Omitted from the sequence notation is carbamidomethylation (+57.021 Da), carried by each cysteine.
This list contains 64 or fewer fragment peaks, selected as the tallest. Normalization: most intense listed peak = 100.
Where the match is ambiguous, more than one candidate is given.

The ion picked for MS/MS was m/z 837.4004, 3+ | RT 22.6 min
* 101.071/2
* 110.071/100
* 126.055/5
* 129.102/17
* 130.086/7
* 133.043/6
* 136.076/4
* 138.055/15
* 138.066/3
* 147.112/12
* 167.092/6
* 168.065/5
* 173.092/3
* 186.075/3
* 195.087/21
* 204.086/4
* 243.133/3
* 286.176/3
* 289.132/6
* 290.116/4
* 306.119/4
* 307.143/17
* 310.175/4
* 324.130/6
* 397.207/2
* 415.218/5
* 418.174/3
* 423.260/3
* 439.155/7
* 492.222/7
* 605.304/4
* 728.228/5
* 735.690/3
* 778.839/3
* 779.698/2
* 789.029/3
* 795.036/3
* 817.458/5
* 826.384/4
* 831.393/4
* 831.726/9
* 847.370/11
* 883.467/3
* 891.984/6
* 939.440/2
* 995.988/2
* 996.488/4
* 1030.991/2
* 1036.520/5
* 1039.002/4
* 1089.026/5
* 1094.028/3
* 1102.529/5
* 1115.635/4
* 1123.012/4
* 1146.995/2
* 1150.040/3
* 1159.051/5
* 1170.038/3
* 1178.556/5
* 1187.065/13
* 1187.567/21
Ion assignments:
  147.112 y1+ +K
  307.143 y2+ +C
  492.222 y4+ +GQ
  605.304 y5+ +I
  817.458 y7+ +IV
  891.984 y16++
  1036.520 y18++ +CE
  1094.028 y19++ +D
  1187.065 y21++ +GE
  195.087 b2+ +HG
  324.130 b3+ +E
  439.155 b4+ +D
  728.228 b6+ +CE
  847.370 b15++
  1102.529 b20++
  129.102 y1-H2O+
  130.086 y1-NH3+
  289.132 y2-H2O+
  290.116 y2-NH3+
  418.174 y3-NH3+
  883.467 y16-NH3++
  1150.040 y20-NH3++
  1178.556 y21-NH3++
  306.119 b3-H2O+
  167.092 a2+
  831.393 precursor-H2O+++
  831.726 precursor-NH3+++
  397.207 internal-EPAV
  415.218 internal-SDIV
  101.071 Imm-Q
  110.071 Imm-H
  133.043 Imm-C(cam)
  1187.567 y21++ isotope
Best candidate: HGEDCEPAVSRRPSDIVIGQCK (highly likely, 90%)
Modified residues: only the fixed ones
Elemental formula: C102H168N34O36S2
Calculated monoisotopic mass: 2509.1802 Da
Intensity explained: 75%
Cleavages seen: 10 of 21
Source protein: Histidine-rich glycoprotein (hrg, A0A915VF08)
Residues: 88-109
Organism: Equus caballus
Precursor neutral mass: 2509.179 Da
Order not fixed by the main ion series: C5-E6, P7-D15, I16-V17, G19-Q20

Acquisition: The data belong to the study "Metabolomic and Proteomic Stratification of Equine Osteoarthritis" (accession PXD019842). The sample was taken from Equus caballus. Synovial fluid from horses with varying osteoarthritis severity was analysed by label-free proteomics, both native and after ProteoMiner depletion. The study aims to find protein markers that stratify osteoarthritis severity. Recorded for this sample: material: synovial fluid; extract: ProteoMiner depleted. Digestion was done with trypsin. Acquisition was done on Q Exactive.